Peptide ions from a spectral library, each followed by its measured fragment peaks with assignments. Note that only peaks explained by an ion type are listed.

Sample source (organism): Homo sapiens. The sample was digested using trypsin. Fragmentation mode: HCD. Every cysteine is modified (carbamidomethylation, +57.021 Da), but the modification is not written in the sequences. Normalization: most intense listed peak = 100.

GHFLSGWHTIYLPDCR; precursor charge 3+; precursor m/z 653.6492
110.07 58 = H immonium
120.08 81 = F immonium
136.08 29 = Y immonium
167.09 26 = a2
175.12 17 = y1
187.14 10 = internal TI-CO
195.09 100 = b2
201.12 7 = internal LS
215.14 7 = internal TI
324.14 7 = b3-H2O
335.15 66 = y2
342.16 29 = b3
461.72 8 = b8++
512.24 8 = b9++
547.23 26 = y4
581.29 8 = b6-H2O
660.32 13 = y5
785.37 10 = b7
823.38 44 = y6
936.46 26 = y7
1037.51 21 = y8
1174.58 11 = y9
Confidence: 99%